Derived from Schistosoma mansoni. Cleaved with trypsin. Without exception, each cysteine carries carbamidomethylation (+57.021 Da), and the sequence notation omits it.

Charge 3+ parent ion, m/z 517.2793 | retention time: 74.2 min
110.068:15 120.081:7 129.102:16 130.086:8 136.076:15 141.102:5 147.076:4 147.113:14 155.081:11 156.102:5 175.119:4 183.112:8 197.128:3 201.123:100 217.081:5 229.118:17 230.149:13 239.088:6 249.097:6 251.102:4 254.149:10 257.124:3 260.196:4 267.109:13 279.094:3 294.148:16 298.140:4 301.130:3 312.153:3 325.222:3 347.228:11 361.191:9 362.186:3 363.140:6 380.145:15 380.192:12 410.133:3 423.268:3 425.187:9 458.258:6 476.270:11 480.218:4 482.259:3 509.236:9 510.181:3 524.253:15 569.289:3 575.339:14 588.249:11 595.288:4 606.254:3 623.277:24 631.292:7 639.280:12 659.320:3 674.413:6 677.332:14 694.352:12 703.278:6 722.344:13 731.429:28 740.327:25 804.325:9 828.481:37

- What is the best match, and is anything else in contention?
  {"LEHENVPGVVESLK": 0.99}

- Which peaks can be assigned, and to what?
    147.113 y1
  260.196 y2
  347.228 y3
  476.270 y4
  575.339 y5
  674.413 y6
  731.429 y7
  828.481 y8
  380.192 b3
  509.236 b4
  623.277 b5
  722.344 b6
  129.102 y1-H2O
  130.086 y1-NH3
  458.258 y4-H2O
  362.186 b3-H2O
  606.254 b5-NH3
  694.352 a6
  254.149 internal VPG
  480.218 internal HENV
  482.259 internal PGVVE
  569.289 internal PGVVES